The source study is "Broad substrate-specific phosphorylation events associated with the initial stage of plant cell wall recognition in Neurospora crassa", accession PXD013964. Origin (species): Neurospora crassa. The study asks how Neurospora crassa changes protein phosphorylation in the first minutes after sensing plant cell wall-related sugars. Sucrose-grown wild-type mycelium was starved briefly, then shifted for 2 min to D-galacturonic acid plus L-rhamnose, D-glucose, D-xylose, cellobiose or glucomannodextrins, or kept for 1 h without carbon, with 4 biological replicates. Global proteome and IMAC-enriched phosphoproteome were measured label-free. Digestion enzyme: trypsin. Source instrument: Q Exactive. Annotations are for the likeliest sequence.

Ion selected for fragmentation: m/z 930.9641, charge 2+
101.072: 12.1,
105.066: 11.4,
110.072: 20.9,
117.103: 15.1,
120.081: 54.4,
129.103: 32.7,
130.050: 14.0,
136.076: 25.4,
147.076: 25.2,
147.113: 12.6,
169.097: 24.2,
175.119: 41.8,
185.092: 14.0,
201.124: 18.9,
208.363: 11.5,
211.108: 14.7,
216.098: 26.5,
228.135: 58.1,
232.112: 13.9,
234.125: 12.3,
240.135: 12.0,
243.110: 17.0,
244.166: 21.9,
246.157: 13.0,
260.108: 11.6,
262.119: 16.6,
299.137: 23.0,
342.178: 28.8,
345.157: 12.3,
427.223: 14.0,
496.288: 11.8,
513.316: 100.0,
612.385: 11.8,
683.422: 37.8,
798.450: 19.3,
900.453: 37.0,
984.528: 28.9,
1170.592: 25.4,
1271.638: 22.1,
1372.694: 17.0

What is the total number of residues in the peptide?
The peptide is 17 residues long.

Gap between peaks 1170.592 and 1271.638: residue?
Subtraction gives 101.046, which matches the residue mass of threonine (T) (101.048).

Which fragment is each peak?
  175.12 y1
  246.16 y2
  513.32 y5
  612.39 y6
  683.42 y7
  798.45 y8
  984.53 y9
  1170.59 y11
  1271.64 y12
  1372.69 y13
  228.14 b2
  342.18 b3
  496.29 y5-NH3
  211.11 b2-NH3
  169.10 int(PA)
  234.13 int(NF-CO)
  243.11 int(QN)
  262.12 int(NF)
  101.07 imm. Q
  120.08 imm. F

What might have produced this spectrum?
VQNFTTGEWDAVPAVAR
Estimated probability: 99%
Runners-up: n/a

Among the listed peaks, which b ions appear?
b2 and b3.